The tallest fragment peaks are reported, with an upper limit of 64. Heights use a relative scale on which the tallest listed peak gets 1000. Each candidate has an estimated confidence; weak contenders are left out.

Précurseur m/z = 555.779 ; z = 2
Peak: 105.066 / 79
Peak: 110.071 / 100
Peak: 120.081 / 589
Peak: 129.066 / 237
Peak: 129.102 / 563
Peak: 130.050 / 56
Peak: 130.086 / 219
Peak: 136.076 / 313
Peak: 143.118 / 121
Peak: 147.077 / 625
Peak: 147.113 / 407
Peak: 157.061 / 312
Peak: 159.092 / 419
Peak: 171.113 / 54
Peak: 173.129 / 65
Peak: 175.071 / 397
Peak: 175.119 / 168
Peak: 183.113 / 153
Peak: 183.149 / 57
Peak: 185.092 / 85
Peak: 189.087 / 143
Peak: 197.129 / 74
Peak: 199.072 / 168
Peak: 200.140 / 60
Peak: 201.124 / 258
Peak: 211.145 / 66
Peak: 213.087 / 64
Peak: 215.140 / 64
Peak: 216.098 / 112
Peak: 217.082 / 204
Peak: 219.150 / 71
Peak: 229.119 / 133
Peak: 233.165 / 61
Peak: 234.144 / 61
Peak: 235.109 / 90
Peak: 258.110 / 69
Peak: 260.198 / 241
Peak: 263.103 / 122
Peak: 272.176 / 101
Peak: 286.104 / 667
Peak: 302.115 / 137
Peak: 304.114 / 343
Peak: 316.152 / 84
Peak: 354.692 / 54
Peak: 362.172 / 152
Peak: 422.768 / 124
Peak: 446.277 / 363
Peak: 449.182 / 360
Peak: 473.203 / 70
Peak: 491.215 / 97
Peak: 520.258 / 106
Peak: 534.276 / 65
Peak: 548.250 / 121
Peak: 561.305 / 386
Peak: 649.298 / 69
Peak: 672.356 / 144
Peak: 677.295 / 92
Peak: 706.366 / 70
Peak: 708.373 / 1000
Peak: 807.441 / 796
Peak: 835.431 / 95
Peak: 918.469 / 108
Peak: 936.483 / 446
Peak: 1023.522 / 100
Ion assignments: 147.113 [y1 +K] | 260.198 [y2 +I] | 446.277 [y3 +W] | 561.305 [y4 +N(deam)] | 708.373 [y5 +F] | 354.692 [y5++] | 807.441 [y6 +V] | 936.483 [y7 +E] | 1023.522 [y8 +S] | 175.071 [b2 +SS] | 304.114 [b3 +E] | 129.102 [y1-H2O] | 130.086 [y1-NH3] | 918.469 [y7-H2O] | 157.061 [b2-H2O] | 286.104 [b3-H2O] | 147.077 [a2] | 189.087 [SE-CO internal] | 199.072 [SE-H2O internal] | 201.124 [EV-CO internal] | 217.082 [SE internal] | 229.119 [EV internal] | 235.109 [FN(deam)-CO internal] | 263.103 [FN(deam) internal] | 302.115 [N(deam)W internal] | 316.152 [SEV internal] | 362.172 [VFN(deam) internal] | 449.182 [FN(deam)W internal] | 491.215 [EVFN(deam) internal] | 548.250 [VFN(deam)W internal] | 120.081 [immonium F] | 159.092 [immonium W]
Possible identities:
  SSEVFN(deam)WIK | 0.99
PTMs: deamidation on N6; Formula: C52H75N11O16; Bond coverage: 8 of 8; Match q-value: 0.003

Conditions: Sample details: organism: Pseudodiploria clivosa; material: coral nubbin (tissue with skeleton). Digestion enzyme: trypsin. The experiment used Orbitrap Fusion Lumos as its mass spectrometer.